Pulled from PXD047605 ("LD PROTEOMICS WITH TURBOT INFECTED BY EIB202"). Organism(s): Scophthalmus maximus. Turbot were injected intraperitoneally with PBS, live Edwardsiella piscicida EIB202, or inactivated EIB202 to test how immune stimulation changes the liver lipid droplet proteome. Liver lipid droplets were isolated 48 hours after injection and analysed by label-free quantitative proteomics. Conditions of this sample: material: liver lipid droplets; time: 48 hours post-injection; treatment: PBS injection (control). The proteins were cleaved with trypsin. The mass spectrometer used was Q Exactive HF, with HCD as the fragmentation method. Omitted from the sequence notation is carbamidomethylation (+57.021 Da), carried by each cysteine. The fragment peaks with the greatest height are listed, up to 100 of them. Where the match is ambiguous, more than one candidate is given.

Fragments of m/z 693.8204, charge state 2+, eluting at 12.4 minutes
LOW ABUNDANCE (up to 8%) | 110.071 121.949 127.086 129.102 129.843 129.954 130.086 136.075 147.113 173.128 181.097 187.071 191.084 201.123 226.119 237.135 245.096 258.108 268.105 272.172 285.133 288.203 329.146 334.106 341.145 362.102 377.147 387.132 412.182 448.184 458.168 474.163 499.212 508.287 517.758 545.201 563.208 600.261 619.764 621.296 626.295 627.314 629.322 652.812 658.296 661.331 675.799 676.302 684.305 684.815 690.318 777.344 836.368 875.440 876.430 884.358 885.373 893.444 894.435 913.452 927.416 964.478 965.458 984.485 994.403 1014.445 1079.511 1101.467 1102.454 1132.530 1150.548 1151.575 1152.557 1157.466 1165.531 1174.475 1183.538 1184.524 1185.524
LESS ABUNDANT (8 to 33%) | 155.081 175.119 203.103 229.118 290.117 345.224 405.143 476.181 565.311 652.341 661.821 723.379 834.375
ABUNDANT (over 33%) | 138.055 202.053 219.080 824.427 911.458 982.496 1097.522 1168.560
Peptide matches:
#1 AM[Oxidation]ADASTASGYGIR, 0.99
Modifications: oxidation on M2
Molecular formula: C56H91N17O22S
Share of listed intensity explained: 65%
Backbone bonds with an ion: 13 of 13
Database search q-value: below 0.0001
Protein: 15-hydroxyprostaglandin dehydrogenase [NAD(+)] (zgc:56585, A0A2U9B7U9)
Protein's organism: Scophthalmus maximus
Observed mass: 1385.626 Da
Order not shown by the fragments: none
Assignments:
ion	m/z
y1	175.12
y2	288.20
y3	345.22
y4	508.29
y5	565.31
y6	652.34
y7	723.38
y8	824.43
y9	911.46
y10	982.50
y11	1097.52
y12	1168.56
y13^2	658.30
b2	219.08
b3	290.12
b4	405.14
b5	476.18
b6	563.21
y9-18	893.44
y9-17	894.44
y10-18	964.48
y11-18	1079.51
y12-18	1150.55
b2-64	155.08
b3-64	226.12
b4-64	341.15
b4-18	387.13
b5-64	412.18
b5-18	458.17
b6-64	499.21
b6-18	545.20
b7-64	600.26
a2	191.08
a4	377.15
a5	448.18
p-64^2	661.82
p-18^2	684.82
internal AD	187.07
internal ADA	258.11
internal M[Oxidation]AD	334.11
imm. Y	136.08